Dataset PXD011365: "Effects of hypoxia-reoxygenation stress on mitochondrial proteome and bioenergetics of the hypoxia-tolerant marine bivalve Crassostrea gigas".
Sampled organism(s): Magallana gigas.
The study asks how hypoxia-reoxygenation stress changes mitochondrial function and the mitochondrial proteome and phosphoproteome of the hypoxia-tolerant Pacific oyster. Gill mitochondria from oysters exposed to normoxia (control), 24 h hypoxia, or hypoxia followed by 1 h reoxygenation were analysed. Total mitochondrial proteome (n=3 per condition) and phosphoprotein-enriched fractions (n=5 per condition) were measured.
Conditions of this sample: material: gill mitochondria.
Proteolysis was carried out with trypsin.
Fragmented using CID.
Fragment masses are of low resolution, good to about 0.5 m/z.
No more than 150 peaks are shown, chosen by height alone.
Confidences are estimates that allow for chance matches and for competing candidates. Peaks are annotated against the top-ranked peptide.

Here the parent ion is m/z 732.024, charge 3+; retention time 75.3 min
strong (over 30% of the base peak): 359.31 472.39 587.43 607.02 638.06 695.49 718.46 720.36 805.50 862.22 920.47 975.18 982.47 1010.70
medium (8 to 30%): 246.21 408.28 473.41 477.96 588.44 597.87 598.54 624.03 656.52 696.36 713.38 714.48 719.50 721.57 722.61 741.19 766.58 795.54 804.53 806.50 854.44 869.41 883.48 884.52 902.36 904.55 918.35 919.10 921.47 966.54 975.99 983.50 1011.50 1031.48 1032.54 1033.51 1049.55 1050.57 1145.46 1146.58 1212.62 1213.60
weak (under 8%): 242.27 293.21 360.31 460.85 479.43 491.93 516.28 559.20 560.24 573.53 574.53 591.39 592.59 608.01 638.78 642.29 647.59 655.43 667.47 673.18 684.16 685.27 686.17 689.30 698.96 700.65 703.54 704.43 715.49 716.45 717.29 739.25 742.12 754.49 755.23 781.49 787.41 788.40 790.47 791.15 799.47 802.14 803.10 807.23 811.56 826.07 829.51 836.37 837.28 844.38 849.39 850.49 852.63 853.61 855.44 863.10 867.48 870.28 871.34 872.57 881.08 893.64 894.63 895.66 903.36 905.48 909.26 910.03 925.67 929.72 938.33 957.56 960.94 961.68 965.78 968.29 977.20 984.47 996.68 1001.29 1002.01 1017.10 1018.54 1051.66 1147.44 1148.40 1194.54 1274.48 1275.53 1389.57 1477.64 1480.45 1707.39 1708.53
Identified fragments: 242.27 (b2) | 246.21 (y2) | 359.31 (y3) | 360.31 (y3 iso1) | 460.85 (y8 2+) | 472.39 (y4) | 473.41 (y4 iso1) | 587.43 (y5) | 588.44 (y5 iso1) | 591.39 (b4) | 597.87 (y10-H2O 2+) | 607.02 (y10 2+) | 638.06 (b9 2+) | 656.52 (y11 2+) | 695.49 (b10 2+) | 718.46 (y6) | 719.50 (y6 iso1) | 720.36 (b5) | 795.54 (b12-H2O 2+) | 804.53 (b12 2+) | 805.50 (y7) | 806.50 (y7 iso1) | 862.22 (b13 2+) | 883.48 (b6) | 884.52 (b6 iso1) | 918.35 (b14 2+) | 920.47 (y8) | 921.47 (y8 iso1) | 975.18 (b15 2+) | 982.47 (b7) | 983.50 (b7 iso1) | 1010.70 (b16 2+) | 1049.55 (y9) | 1050.57 (y9 iso1) | 1212.62 (y10) | 1213.60 (y10 iso1)
Peptide call: LKYWEYVYEDSMDLIAR
Posterior probability: 99%
Elemental formula: C102H148N22O30S
Theoretical neutral mass: 2193.0452 Da
Bonds covered: 14 of 16
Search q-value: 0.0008
Precursor neutral mass: 2193.050 Da
Order taken from the database: L1-K2, Y3-W4